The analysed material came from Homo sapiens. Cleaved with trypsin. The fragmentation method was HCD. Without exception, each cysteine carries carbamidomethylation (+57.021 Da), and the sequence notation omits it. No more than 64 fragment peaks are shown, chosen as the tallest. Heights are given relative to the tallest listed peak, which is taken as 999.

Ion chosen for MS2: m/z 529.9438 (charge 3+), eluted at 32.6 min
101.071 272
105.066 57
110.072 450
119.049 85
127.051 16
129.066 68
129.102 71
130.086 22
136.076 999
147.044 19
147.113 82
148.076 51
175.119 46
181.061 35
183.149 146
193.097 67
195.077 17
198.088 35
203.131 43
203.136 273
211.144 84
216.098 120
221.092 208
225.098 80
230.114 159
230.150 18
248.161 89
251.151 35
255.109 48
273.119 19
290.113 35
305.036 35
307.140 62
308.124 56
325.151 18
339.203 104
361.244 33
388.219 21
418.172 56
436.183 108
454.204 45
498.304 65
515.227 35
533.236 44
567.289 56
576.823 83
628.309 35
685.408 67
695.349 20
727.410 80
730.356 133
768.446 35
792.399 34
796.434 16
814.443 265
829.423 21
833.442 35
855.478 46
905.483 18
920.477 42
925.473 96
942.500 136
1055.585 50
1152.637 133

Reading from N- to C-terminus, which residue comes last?
K, lysine.

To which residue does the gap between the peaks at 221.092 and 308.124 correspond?
It works out to 87.032, which fits serine (S) (residue mass 87.032).

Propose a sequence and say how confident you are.
YGSQPLQSTQHITK
Confidence: 99%
Other contenders: n/a

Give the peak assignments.
immonium Q 101.071; immonium H 110.072; y1-H2O 129.102; y1-NH3 130.086; immonium Y 136.076; y1 147.113; internal PL-CO 183.149; a2 193.097; internal SQ-H2O 198.088; internal PL 211.144; internal SQ 216.098; b2 221.092; internal TQ 230.114; y2-H2O 230.150; y2 248.161; internal HI 251.151; internal GSQ-H2O 255.109; internal GSQ 273.119; b3-H2O 290.113; b3 308.124; internal QPL 339.203; y3 361.244; b4-H2O 418.172; b4 436.183; internal STQH 454.204; y4 498.304; b5-H2O 515.227; b5 533.236; y10++ 576.823; b6-H2O 628.309; y6 727.410; y7-H2O 796.434; y7 814.443; y8-NH3 925.473; y8 942.500; y9 1055.585; y10 1152.637

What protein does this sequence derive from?
Retroelement silencing factor 1 (RESF1, Q9HCM1), residues 286 to 299.